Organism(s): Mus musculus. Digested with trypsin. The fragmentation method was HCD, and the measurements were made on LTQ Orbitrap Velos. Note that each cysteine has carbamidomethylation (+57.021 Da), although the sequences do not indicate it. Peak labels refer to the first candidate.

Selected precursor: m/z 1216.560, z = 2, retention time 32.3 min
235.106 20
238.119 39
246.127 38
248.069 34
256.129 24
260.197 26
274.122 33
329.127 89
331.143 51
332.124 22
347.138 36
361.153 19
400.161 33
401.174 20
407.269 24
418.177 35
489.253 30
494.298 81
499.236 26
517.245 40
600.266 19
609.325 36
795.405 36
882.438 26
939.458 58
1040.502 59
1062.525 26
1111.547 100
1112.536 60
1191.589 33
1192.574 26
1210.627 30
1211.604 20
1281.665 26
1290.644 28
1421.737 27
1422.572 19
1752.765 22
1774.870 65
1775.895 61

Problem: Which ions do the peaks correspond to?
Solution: {"260.197": "y2", "407.269": "y3", "494.298": "y4", "609.325": "y5", "795.405": "y6", "882.438": "y7", "939.458": "y8", "1040.502": "y9", "1111.547": "y10", "347.138": "b3", "517.245": "b5", "329.127": "b3-H2O", "499.236": "b5-H2O", "489.253": "a5", "235.106": "SF internal", "246.127": "CL-CO internal", "248.069": "SC internal", "274.122": "CL internal", "331.143": "CLG internal", "361.153": "SCL internal", "418.177": "SCLG internal"}

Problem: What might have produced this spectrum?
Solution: VSCLGVTDDGM[Oxidation]AVATGSWDSFLK
Reliability: confident, 99%

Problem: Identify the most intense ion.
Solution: The ion y10 accounts for m/z 1111.547: the last 10 residues (ATGSWDSFLK), charge 1+.

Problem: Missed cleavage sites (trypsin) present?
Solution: Zero missed sites.

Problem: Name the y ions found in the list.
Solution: y2, y3, y4, y5, y6, y7, y8, y9 and y10.

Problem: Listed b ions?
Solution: b3 and b5.